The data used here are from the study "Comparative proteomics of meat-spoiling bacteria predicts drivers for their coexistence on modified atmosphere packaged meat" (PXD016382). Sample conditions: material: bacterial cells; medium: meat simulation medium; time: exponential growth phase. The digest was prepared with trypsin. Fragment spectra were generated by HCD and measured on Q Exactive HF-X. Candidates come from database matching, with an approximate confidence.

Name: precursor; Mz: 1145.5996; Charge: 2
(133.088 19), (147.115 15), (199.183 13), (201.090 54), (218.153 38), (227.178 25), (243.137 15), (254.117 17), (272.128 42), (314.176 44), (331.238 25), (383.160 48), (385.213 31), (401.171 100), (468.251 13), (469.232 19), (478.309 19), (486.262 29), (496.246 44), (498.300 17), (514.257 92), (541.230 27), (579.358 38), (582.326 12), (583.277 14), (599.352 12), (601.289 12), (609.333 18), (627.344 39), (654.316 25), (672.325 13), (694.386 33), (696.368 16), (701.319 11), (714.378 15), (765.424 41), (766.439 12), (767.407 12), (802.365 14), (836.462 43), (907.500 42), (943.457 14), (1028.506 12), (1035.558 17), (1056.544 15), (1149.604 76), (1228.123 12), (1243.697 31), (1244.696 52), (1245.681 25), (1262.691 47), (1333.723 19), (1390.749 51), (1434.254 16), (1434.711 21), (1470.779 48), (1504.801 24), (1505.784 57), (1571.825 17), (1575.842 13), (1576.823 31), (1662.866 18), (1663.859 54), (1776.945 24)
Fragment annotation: 147.115 = y1; 199.183 = int IL-CO; 201.090 = b2; 218.153 = y2; 227.178 = int IL; 243.137 = int EI; 254.117 = b3-H2O; 272.128 = b3; 314.176 = int AEI; 331.238 = y3; 383.160 = b4-H2O; 385.213 = int AAEI; 401.171 = b4; 478.309 = y4; 486.262 = a5; 496.246 = b5-H2O; 514.257 = b5; 579.358 = y5; 609.333 = b6-H2O; 627.344 = b6; 694.386 = y6; 696.368 = b7-H2O; 714.378 = b7; 765.424 = y7; 767.407 = b8-H2O; 836.462 = y8; 907.500 = y9; 1035.558 = y10; 1149.604 = y11; 1262.691 = y12; 1333.723 = y13; 1390.749 = y14; 1504.801 = y15; 1575.842 = y16; 1662.866 = y17; 1663.859 = y17 isotope
Shortlist:
#1 EAAEILSANGAINQAAADTFIAK at M+1 (confidence 90%)
Modifications: none
Share of listed intensity explained: 68%
Backbone bonds with an ion: 21 of 22
Measured neutral mass: 2289.185 Da (M+1 peak)
Residues whose order the peaks leave open: E1-A2